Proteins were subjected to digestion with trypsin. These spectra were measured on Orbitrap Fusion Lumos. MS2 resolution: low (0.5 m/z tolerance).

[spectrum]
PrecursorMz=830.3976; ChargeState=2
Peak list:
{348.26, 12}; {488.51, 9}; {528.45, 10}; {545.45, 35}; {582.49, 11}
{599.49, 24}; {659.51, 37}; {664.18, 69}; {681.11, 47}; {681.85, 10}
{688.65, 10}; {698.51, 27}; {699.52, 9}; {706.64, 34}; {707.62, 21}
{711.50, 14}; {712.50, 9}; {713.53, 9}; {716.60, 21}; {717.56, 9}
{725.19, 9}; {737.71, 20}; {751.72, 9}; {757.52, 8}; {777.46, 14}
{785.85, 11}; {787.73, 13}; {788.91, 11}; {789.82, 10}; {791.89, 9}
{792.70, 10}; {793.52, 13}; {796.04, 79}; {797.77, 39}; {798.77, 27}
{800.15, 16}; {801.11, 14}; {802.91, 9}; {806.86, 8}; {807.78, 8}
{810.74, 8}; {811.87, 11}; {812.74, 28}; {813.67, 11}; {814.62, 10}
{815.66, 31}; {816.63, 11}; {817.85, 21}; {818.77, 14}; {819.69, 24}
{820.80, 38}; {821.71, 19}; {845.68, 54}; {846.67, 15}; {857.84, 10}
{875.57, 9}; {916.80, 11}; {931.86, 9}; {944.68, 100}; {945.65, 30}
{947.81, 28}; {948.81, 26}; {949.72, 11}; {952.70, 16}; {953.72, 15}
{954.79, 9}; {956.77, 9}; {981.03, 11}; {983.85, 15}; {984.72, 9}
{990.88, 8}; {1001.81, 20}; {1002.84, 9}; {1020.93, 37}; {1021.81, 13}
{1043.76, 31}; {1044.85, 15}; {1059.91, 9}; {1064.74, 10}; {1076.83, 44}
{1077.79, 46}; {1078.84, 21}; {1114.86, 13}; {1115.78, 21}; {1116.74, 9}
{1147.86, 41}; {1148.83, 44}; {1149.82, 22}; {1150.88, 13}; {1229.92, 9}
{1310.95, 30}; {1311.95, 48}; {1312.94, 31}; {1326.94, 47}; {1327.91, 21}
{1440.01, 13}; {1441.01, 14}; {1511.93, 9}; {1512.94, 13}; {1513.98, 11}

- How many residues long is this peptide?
  14 residues long.

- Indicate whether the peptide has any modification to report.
  No modifications to list.

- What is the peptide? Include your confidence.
  EGFPDAVVWNPWDK
Estimated confidence: high
Could also be: none in contention

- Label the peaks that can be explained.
  528.45 b5-H2O or y4-NH3
545.45 y4
599.49 b6-H2O
659.51 y5
664.18 y11²⁺
698.51 b7-H2O
699.52 b7-H2O+i
716.60 b7
717.56 b7+i
737.71 y12²⁺
815.66 b8
816.63 b8+i
845.68 y6
846.67 y6+i
944.68 y7
945.65 y7+i
1001.81 b9
1002.84 b9+i
1043.76 y8
1044.85 y8+i
1114.86 y9
1115.78 b10
1116.74 b10+i
1229.92 y10
1326.94 y11
1327.91 y11+i
1512.94 y13-H2O
1513.98 y13-H2O+i

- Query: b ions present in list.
  b7, b8, b9 and b10.

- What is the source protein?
  glucose-6-phosphate 1-epimerase (SELMODRAFT_267799, D8RUB1), residues 237 to 250; number of other genes with the same peptide: 1.

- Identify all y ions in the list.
  y4, y5, y6, y7, y8, y9, y10, y11 and y12.